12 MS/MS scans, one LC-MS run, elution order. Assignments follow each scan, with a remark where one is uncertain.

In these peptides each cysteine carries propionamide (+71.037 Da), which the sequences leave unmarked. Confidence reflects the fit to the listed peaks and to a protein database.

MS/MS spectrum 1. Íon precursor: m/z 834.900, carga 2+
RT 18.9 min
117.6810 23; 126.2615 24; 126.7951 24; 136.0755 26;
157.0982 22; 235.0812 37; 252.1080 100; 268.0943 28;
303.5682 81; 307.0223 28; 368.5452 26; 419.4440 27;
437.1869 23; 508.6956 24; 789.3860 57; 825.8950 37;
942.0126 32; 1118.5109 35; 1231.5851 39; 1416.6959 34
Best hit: NHNALNSQPQEPYR with an M+1 precursor - fairly confident
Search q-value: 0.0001 | Organism: Bos taurus
Peak identities:
* 136.0755 = Imm-Y
* 235.0812 = b2-NH3
* 252.1080 = b2
* 437.1869 = b4
* 789.3860 = y6
* 825.8950 = prec-NH3 2+
* 1118.5109 = y9
* 1231.5851 = y10
* 1416.6959 = y12

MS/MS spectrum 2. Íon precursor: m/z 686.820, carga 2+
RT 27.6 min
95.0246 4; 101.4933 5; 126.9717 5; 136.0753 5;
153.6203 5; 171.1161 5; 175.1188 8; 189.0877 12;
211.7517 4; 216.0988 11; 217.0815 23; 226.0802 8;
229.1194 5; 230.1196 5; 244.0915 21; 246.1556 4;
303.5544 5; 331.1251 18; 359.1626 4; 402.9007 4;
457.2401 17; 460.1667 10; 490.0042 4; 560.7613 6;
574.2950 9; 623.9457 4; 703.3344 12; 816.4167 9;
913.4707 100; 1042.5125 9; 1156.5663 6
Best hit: SENEPIENE[Methyl]AAR - fairly confident
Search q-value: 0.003
Peak identities:
* 175.1188 = y1
* 189.0877 = a2
* 216.0988 = internal EN-CO
* 217.0815 = b2
* 226.0802 = internal EN-H2O
* 244.0915 = internal EN
* 246.1556 = y2
* 331.1251 = b3
* 457.2401 = y8 2+
* 460.1667 = b4
* 574.2950 = y5
* 703.3344 = y6
* 816.4167 = y7
* 913.4707 = y8
* 1042.5125 = y9
* 1156.5663 = y10

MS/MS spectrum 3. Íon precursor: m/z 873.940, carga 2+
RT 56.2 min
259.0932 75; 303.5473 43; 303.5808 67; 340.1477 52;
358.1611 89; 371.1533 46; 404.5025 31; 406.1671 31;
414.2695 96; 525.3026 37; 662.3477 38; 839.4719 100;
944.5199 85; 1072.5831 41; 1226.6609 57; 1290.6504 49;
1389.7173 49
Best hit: EEVVAM[Oxidation]QSW[Oxidation]LQGPLK - tentative
Peak identities:
* 259.0932 = b2
* 340.1477 = b3-H2O
* 358.1611 = b3
* 414.2695 = y4
* 525.3026 = y5-NH3
* 944.5199 = y8
* 1072.5831 = y9
* 1226.6609 = y11-CH4SO
* 1290.6504 = y11
* 1389.7173 = y12

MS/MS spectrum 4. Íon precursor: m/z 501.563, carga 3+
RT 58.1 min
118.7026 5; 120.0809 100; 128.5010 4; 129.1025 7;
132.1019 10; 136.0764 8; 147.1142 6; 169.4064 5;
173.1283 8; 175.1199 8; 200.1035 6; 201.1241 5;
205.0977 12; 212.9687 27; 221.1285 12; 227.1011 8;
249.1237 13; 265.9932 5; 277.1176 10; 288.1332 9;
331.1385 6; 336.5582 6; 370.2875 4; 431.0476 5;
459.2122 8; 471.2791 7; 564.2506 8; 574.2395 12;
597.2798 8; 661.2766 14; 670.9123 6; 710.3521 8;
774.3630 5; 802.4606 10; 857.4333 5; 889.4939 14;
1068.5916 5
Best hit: FGTFEFLSN[Deamidated]HM[Oxidation]R - confident
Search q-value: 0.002 | Organism: Bos taurus
Peak identities:
* 120.0809 = Imm-F
* 173.1283 = internal LS-CO
* 175.1199 = y1
* 201.1241 = internal LS
* 205.0977 = b2
* 221.1285 = internal TF-CO
* 249.1237 = internal TF
* 277.1176 = internal FE
* 288.1332 = b3-H2O
* 331.1385 = y5 2+
* 459.2122 = y3
* 564.2506 = b5-H2O
* 574.2395 = y4
* 597.2798 = y5-CH4SO
* 661.2766 = y5
* 774.3630 = y6
* 857.4333 = y7-CH4SO

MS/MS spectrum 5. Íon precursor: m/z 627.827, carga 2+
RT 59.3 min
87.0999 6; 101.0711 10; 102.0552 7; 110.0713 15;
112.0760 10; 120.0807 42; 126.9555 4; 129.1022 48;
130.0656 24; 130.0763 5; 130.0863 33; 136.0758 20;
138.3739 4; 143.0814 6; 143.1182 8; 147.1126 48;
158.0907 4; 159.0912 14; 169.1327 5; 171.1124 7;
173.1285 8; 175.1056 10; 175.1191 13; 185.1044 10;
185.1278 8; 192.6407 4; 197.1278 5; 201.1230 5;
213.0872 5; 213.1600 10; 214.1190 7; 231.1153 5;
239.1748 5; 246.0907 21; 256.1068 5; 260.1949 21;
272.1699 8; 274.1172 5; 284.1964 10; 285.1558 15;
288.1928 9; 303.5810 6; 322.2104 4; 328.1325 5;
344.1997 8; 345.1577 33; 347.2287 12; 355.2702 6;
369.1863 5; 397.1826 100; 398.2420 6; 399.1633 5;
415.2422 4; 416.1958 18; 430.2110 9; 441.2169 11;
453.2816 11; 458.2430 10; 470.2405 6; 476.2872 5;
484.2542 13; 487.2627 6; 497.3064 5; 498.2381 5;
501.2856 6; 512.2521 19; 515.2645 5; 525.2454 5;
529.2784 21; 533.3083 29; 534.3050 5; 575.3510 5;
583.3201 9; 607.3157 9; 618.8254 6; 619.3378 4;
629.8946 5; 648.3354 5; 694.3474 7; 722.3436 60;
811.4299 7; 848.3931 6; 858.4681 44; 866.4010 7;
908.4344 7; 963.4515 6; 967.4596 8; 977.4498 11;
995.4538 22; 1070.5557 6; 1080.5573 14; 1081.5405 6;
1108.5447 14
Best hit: [Formyl]-RPDPIDWSLK - fairly confident
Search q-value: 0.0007
Peak identities:
* 129.1022 = y1-H2O
* 130.0863 = y1-NH3
* 147.1126 = y1
* 159.0912 = Imm-W
* 173.1285 = internal SL-CO
* 185.1044 = b1
* 201.1230 = internal SL
* 213.0872 = internal PD
* 256.1068 = internal WS-H2O
* 260.1949 = y2
* 274.1172 = internal WS
* 347.2287 = y3
* 369.1863 = a3
* 397.1826 = b3
* 487.2627 = y8 2+
* 498.2381 = b8 2+
* 512.2521 = internal PIDW
* 533.3083 = y4
* 607.3157 = b5
* 618.8254 = prec-H2O 2+
* 648.3354 = y5
* 694.3474 = a6
* 722.3436 = b6
* 858.4681 = y7
* 908.4344 = b7
* 967.4596 = a8
* 977.4498 = b8-H2O
* 995.4538 = b8
* 1070.5557 = y9
* 1108.5447 = b9

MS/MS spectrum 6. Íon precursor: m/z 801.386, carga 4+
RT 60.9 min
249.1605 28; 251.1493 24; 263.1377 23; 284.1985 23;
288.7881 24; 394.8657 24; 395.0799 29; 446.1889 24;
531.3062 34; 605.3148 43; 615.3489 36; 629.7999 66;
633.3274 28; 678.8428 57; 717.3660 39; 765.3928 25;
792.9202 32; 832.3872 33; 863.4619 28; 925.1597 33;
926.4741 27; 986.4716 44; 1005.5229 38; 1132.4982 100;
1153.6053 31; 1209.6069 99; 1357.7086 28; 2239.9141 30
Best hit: RGGFLGEDQGDVAEDGQLFPSVHCAVQAAR with an M+2 precursor - fairly confident
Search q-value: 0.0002 | Organism: Bos taurus
Peak identities:
* 531.3062 = b5
* 605.3148 = y11 2+
* 615.3489 = y6
* 678.8428 = y12 2+
* 717.3660 = b7
* 832.3872 = b8
* 926.4741 = y8
* 1132.4982 = b11
* 1209.6069 = y11

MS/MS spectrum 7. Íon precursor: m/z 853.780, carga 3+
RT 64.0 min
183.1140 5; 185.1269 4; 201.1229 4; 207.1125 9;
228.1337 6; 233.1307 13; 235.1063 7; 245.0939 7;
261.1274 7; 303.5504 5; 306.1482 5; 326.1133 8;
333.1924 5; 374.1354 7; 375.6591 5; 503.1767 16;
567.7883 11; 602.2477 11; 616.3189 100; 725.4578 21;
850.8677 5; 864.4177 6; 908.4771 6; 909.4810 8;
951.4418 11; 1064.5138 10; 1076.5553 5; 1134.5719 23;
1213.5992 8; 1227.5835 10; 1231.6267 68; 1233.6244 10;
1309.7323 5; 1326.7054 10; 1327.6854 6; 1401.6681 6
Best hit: LKAELGIPM[Oxidation]EEVPPEEINYLTR with an M+2 precursor - tentative
Peak identities:
* 228.1337 = internal IN
* 245.0939 = internal PM[Oxidation]
* 374.1354 = internal PM[Oxidation]E
* 503.1767 = internal PM[Oxidation]EE
* 567.7883 = y9 2+
* 602.2477 = internal PM[Oxidation]EEV
* 616.3189 = y10 2+
* 725.4578 = b7
* 908.4771 = y7
* 909.4810 = y7 isotope
* 1134.5719 = y9
* 1213.5992 = y10-H2O
* 1231.6267 = y10
* 1326.7054 = b12

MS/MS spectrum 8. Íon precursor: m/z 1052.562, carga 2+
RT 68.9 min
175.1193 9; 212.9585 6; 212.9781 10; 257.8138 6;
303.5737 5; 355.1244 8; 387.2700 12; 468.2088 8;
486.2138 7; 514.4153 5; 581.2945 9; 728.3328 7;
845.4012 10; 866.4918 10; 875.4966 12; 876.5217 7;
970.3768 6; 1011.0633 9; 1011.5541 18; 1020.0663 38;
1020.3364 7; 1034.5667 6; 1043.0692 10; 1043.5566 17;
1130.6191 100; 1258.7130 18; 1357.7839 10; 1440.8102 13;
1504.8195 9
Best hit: EGADLLM[Oxidation]VKPGTPYLDIVR with an M+1 precursor - fairly confident
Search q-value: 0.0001 | Organism: Bos taurus
Peak identities:
* 175.1193 = y1
* 355.1244 = b4-H2O
* 387.2700 = y3
* 468.2088 = b5-H2O
* 486.2138 = b5
* 581.2945 = b6-H2O
* 728.3328 = b7-H2O
* 845.4012 = b8
* 875.4966 = y7
* 1020.0663 = prec-CH4SO 2+
* 1043.5566 = prec-NH3 2+
* 1130.6191 = y10
* 1258.7130 = y11
* 1357.7839 = y12
* 1440.8102 = y13-CH4SO
* 1504.8195 = y13

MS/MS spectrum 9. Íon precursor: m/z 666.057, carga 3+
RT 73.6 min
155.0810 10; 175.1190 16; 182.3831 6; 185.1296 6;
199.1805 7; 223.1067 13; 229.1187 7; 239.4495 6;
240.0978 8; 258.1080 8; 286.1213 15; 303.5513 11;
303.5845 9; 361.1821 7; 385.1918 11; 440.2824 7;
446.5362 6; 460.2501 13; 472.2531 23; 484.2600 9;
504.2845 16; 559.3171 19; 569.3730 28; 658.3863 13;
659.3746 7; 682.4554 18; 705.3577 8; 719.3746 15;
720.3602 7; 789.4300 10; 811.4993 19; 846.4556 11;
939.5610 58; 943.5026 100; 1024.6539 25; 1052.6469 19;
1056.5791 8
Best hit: RVLTVLEQIPGMVVVADR with an M+1 precursor - confident
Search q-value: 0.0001 | Organism: Bos taurus
Peak identities:
* 155.0810 = internal PG
* 175.1190 = y1
* 240.0978 = internal EQ-H2O
* 258.1080 = internal EQ
* 286.1213 = internal PGM
* 361.1821 = y3
* 385.1918 = internal PGMV
* 460.2501 = y4
* 472.2531 = y9 2+
* 484.2600 = internal PGMVV
* 559.3171 = y5
* 569.3730 = b5
* 658.3863 = y6
* 682.4554 = b6
* 789.4300 = y7
* 811.4993 = b7
* 846.4556 = y8
* 939.5610 = b8
* 943.5026 = y9
* 1024.6539 = a9
* 1052.6469 = b9
* 1056.5791 = y10

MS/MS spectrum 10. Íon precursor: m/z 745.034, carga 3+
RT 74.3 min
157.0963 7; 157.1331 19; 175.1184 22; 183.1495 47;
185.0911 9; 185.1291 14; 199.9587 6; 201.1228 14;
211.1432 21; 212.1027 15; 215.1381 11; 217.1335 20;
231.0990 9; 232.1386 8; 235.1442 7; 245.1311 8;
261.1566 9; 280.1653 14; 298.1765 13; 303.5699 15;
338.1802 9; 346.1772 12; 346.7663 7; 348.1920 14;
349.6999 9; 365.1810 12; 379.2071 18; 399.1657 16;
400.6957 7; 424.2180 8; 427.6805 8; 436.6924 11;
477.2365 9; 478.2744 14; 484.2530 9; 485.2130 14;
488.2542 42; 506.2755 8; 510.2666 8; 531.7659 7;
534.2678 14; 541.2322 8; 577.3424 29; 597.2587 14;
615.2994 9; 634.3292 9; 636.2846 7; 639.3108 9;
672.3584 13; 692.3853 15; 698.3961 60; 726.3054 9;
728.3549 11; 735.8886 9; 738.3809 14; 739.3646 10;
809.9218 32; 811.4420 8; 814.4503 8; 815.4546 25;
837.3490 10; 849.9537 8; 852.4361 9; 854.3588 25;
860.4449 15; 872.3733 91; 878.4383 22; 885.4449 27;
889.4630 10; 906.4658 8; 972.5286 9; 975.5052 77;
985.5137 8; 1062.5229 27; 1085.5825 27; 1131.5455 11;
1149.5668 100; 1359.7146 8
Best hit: EGGAKGDEQPISSPWDVVFGR with an M+2 precursor - confident
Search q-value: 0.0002 | Organism: Bos taurus
Peak identities:
* 157.0963 = internal SP-CO
* 175.1184 = y1
* 183.1495 = internal PI-CO
* 185.0911 = internal SP
* 201.1228 = internal IS
* 211.1432 = internal PI
* 232.1386 = y2
* 280.1653 = internal PIS-H2O
* 298.1765 = internal PIS
* 338.1802 = y6-NH3 2+
* 379.2071 = y3
* 399.1657 = internal PWD
* 427.6805 = b9-H2O 2+
* 436.6924 = b9 2+
* 478.2744 = y4
* 485.2130 = b10 2+
* 488.2542 = y8 2+
* 531.7659 = y9 2+
* 577.3424 = y5
* 597.2587 = b7-H2O
* 692.3853 = y6
* 726.3054 = b8-H2O
* 854.3588 = b9-H2O
* 860.4449 = y7-H2O
* 872.3733 = b9
* 878.4383 = y7
* 975.5052 = y8
* 1062.5229 = y9
* 1131.5455 = y10-H2O
* 1149.5668 = y10
* 1359.7146 = y12

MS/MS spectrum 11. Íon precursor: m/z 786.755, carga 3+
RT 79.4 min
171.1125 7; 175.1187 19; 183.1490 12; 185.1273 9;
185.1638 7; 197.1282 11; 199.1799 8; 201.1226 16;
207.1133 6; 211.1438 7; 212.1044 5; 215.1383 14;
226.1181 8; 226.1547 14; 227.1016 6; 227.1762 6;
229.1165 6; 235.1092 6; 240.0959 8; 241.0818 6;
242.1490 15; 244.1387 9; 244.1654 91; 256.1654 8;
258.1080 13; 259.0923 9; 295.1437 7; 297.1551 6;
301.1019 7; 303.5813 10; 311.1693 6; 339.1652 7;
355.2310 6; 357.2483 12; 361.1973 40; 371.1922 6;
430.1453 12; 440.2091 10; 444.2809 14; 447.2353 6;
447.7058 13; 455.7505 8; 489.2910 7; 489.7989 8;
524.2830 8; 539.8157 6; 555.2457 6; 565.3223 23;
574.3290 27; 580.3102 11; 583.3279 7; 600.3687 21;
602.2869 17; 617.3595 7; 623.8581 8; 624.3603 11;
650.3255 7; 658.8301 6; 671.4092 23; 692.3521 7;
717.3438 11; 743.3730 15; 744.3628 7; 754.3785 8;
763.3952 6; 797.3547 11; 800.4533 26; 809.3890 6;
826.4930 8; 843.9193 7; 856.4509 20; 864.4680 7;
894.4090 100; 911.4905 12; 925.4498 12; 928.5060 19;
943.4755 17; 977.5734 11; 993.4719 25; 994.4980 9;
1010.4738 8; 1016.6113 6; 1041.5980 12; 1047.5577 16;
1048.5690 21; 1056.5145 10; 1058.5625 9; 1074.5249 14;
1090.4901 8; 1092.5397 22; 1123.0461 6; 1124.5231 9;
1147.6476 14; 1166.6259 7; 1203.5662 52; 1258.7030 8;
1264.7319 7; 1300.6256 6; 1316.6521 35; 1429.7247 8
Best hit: DPALRLPTITSVVVPTGYDWR with an M+2 precursor - fairly confident
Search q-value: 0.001 | Organism: Bos taurus
Peak identities:
* 175.1187 = y1
* 361.1973 = y2
* 447.7058 = y7 2+
* 489.2910 = b9 2+
* 539.8157 = b10 2+
* 574.3290 = b11-H2O 2+
* 583.3279 = b11 2+
* 623.8581 = b12-H2O 2+
* 624.3603 = b12-NH3 2+
* 797.3547 = y6
* 894.4090 = y7
* 977.5734 = b9
* 993.4719 = y8
* 1074.5249 = y9-H2O
* 1092.5397 = y9
* 1147.6476 = b11-H2O
* 1264.7319 = b12

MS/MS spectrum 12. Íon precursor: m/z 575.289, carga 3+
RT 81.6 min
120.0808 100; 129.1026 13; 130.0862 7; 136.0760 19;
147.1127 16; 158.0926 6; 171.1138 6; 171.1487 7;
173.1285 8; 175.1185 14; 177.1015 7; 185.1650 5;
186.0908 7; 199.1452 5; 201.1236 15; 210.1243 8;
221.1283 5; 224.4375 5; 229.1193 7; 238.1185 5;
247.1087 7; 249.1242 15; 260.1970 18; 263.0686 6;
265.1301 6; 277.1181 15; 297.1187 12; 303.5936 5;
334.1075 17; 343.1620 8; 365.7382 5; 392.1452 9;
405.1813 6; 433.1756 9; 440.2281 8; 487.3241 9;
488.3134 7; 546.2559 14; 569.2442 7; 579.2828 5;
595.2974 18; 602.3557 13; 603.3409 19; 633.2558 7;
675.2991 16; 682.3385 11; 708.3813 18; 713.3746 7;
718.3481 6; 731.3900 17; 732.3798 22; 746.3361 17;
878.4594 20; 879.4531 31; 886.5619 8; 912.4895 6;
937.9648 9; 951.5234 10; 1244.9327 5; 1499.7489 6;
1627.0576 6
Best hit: ADM[Oxidation]VIEAVFEDLN[Deamidated]LK - tentative / ADM[Oxidation]VIEAVFEDLNLK with an M+1 precursor - doubtful
The 1 Da shift has two readings: isotope or deamidation.
Peak identities (first sequence):
* 120.0808 = Imm-F
* 129.1026 = y1-H2O
* 130.0862 = y1-NH3
* 147.1127 = y1
* 171.1138 = internal AV
* 201.1236 = internal DL-CO
* 229.1193 = internal DL
* 249.1242 = internal FE-CO
* 260.1970 = y2
* 263.0686 = internal DM[Oxidation]
* 277.1181 = internal FE
* 334.1075 = b3
* 392.1452 = internal FED
* 405.1813 = a4
* 433.1756 = b4
* 440.2281 = y7 2+
* 488.3134 = y4
* 546.2559 = b5
* 603.3409 = y5
* 675.2991 = b6
* 682.3385 = b7-CH4SO
* 718.3481 = a7
* 732.3798 = y6
* 746.3361 = b7
* 879.4531 = y7

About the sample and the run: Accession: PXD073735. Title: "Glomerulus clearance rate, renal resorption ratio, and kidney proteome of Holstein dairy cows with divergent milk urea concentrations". Sample from Bos taurus. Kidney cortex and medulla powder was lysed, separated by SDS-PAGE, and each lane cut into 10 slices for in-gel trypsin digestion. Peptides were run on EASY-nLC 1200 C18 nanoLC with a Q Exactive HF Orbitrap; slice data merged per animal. Conditions of this sample: strain: German Holstein; material: kidney cortex and medulla; medium: total mixed ration, 15% crude protein. The protease used was trypsin. The data come from Q Exactive HF.